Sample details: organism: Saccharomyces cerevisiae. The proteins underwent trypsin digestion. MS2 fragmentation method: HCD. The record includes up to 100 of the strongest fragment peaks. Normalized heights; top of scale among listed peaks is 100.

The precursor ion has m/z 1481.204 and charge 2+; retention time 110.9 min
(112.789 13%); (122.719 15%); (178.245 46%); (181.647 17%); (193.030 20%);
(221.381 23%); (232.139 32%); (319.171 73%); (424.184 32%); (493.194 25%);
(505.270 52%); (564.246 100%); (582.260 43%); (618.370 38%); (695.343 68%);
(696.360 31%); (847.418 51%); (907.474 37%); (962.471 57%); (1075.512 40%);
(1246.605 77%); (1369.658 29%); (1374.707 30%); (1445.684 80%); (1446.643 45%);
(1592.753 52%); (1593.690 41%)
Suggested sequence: (+42.01)-YAFSALFANDNLFAQGNIDNDLSVSGR
ID confidence: weak
Peak annotations: 564.246 b(5)-H2O, 1445.684 y(14), 1246.605 y(12), 319.171 y(3), 695.343 b(6), 962.471 y(9), 1592.753 y(15), 505.270 y(5), 847.418 y(8), 582.260 b(5), 1075.512 y(10), 232.139 y(2), 424.184 b(3), 1369.658 b(12)